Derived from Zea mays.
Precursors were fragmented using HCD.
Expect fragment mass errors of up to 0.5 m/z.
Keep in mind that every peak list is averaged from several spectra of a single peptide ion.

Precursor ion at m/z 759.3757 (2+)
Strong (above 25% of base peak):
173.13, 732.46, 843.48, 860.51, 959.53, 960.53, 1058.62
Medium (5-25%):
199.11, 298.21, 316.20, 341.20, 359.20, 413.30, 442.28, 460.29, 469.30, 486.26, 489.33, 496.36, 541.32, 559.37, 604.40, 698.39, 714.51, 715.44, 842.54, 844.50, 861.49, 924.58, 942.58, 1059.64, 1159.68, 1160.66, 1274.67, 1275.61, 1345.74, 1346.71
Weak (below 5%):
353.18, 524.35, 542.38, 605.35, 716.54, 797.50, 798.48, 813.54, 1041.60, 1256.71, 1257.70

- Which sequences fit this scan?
  ATADTVVQQDNIDK
Confidence: 99%
Not ruled out: none found

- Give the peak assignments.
  489.33 (y4), 604.40 (y5), 732.46 (y6), 860.51 (y7), 959.53 (y8), 1058.62 (y9), 1159.68 (y10), 1274.67 (y11), 1345.74 (y12), 173.13 (b2), 359.20 (b4), 460.29 (b5), 559.37 (b6), 714.51 (y6-H2O), 715.44 (y6-NH3), 842.54 (y7-H2O), 843.48 (y7-NH3), 942.58 (y8-NH3), 1041.60 (y9-NH3), 341.20 (b4-H2O), 442.28 (b5-H2O), 541.32 (b6-H2O), 542.38 (b6-H2O 13C), 605.35 (y5 13C), 716.54 (y6-NH3 13C), 844.50 (y7-NH3 13C), 861.49 (y7 13C), 960.53 (y8 13C), 1059.64 (y9 13C), 1160.66 (y10 13C), 1275.61 (y11 13C), 1346.71 (y12 13C)

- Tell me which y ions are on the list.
  y4, y5, y6, y7, y8, y9, y10, y11 and y12.

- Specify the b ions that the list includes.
  b2, b4, b5 and b6.

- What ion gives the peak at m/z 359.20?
  The ion b4 accounts for m/z 359.20: the first 4 residues (ATAD), charge 1+.